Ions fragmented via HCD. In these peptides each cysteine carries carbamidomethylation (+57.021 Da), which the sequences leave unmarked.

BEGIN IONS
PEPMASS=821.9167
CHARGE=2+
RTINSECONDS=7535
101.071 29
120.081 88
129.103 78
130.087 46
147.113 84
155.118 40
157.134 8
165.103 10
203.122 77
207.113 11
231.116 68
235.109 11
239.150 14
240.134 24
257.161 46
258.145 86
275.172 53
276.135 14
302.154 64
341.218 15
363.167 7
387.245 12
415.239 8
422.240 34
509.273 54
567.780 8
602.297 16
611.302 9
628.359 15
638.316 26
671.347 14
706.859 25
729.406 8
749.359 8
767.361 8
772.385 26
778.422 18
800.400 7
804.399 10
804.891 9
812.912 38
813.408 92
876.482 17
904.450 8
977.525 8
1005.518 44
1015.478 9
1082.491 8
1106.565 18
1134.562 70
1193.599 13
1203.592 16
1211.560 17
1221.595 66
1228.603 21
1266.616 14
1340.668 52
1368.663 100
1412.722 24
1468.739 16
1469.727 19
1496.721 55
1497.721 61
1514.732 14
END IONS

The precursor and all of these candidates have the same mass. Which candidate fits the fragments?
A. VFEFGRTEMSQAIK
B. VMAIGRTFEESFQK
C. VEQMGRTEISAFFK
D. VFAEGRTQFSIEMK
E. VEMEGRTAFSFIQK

B fits best. Count the b and y ions that match: 3 for A, 25 for B, 3 for C, 3 for D and 5 for E.

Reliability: 0.99
Labelled peaks: 101.071 -> Q immonium; 120.081 -> F immonium; 129.103 -> y1-H2O+; 130.087 -> y1-NH3+; 147.113 -> y1+; 203.122 -> a2+; 207.113 -> int SF-CO; 231.116 -> b2+; 235.109 -> int SF; 257.161 -> y2-H2O+; 258.145 -> y2-NH3+; 275.172 -> y2+; 276.135 -> int FQ; 302.154 -> b3+; 363.167 -> int SFQ; 387.245 -> a4+; 415.239 -> b4+; 422.240 -> y3+; 509.273 -> y4+; 567.780 -> b10++; 602.297 -> b11-H2O++; 611.302 -> b11++; 628.359 -> b6+; 638.316 -> y5+; 671.347 -> y11++; 706.859 -> y12++; 729.406 -> b7+; 767.361 -> y6+; 772.385 -> y13++; 812.912 -> precursor-H2O++; 813.408 -> precursor-NH3++; 876.482 -> b8+; 977.525 -> a9+; 1005.518 -> b9+; 1015.478 -> y8+; 1106.565 -> a10+; 1134.562 -> b10+; 1193.599 -> a11+; 1203.592 -> b11-H2O+; 1211.560 -> y10-NH3+; 1221.595 -> b11+; 1228.603 -> y10+; 1340.668 -> a12+; 1368.663 -> b12+; 1412.722 -> y12+; 1496.721 -> b13+; 1497.721 -> b13+ 13C